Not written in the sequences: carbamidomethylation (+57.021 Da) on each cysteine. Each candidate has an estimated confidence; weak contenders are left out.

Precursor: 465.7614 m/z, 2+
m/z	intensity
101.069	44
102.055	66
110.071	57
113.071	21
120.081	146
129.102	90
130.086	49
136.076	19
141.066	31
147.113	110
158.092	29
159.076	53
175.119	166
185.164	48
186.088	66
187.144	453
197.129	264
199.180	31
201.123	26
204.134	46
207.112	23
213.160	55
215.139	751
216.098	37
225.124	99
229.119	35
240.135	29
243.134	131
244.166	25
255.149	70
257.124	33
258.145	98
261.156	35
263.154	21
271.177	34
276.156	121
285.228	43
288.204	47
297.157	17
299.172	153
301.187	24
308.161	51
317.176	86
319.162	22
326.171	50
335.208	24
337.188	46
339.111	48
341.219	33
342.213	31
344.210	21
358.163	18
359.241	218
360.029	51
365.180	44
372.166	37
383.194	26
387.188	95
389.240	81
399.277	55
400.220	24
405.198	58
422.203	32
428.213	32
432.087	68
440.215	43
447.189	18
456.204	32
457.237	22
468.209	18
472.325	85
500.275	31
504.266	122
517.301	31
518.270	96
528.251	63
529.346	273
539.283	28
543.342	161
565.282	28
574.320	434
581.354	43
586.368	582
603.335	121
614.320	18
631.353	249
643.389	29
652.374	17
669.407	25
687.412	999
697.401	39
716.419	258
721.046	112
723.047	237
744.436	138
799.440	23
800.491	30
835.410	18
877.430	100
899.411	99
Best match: WIGGTQLR
Confidence: 90%
Chemical formula: C42H67N13O11
Monoisotopic mass: 929.5083 Da
Error: -0.1 ppm
Intensity explained: 12%
Backbone bonds with an ion: 6 of 7
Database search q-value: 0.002
Observed mass: 929.508 Da
Order taken from the database: T5-Q6
Peak assignments:
| m/z | ion |
|---|---|
| 158.092 | y1-NH3 |
| 175.119 | y1 |
| 271.177 | y2-NH3 |
| 288.204 | y2 |
| 500.275 | y4-NH3 |
| 517.301 | y4 |
| 574.320 | y5 |
| 614.320 | y6-NH3 |
| 631.353 | y6 |
| 744.436 | y7 |
Another precursor seems to contribute: TLLVVEEK/2 at m/z 465.78, with y1 147.113, b2 215.139, y2 276.156, y3 405.198, y4 504.266, y5 603.335, y6 716.419

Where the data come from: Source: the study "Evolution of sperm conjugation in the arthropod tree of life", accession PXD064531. Recorded for this sample: organism: Cuerna striata; material: spermatostyles (pooled from several males); extract: SDS-PAGE gel slice, in-gel tryptic digest; fraction: gel slice 3. Protease: trypsin. Instrument | Orbitrap Fusion Lumos.